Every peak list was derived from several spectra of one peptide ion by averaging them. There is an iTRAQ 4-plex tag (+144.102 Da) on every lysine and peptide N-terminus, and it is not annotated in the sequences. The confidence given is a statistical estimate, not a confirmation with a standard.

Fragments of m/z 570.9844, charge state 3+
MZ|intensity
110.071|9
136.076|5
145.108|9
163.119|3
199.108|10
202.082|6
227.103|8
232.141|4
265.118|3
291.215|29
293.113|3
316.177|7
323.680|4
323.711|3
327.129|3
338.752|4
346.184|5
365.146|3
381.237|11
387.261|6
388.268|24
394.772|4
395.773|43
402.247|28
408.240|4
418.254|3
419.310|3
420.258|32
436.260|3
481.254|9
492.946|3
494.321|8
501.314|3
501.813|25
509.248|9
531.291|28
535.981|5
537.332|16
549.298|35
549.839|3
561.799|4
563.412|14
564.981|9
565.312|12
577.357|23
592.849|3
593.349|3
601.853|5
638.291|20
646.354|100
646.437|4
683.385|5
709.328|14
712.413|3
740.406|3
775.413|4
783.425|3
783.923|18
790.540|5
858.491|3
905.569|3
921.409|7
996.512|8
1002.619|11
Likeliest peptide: SNYEAPDNIKK (confidence 0.99)
Modified residues: only the fixed ones
Chemical formula: C67[13C]9H123N18[15N]3O23
Calculated monoisotopic mass: 1709.9314 Da
Explained intensity: 40%
Cleavages seen: 10 of 10
Stretches of unproven order: none
Annotated peaks: imm. Y = 136.076, whole tag = 145.108, b1 = 232.141, y1 = 291.215, int. PDN = 327.129, y3²⁺ = 338.752, b2 = 346.184, y4-NH3²⁺ = 387.261, y4²⁺ = 395.773, a3 = 481.254, y6²⁺ = 501.813, b3 = 509.248, y7²⁺ = 537.332, y2 = 563.412, p-H2O³⁺ = 564.981, p-NH3³⁺ = 565.312, y8-H2O²⁺ = 592.849, y8-H2O²⁺ iso1 = 593.349, y8²⁺ = 601.853, b4 = 638.291, y9²⁺ = 683.385, b5 = 709.328, int. PDNIK = 712.413, y10²⁺ = 740.406, y4 = 790.540, y5 = 905.569, b7 = 921.409, y6 = 1002.619

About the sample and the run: The sample under study is from Plasmodium falciparum. Fragmentation: HCD.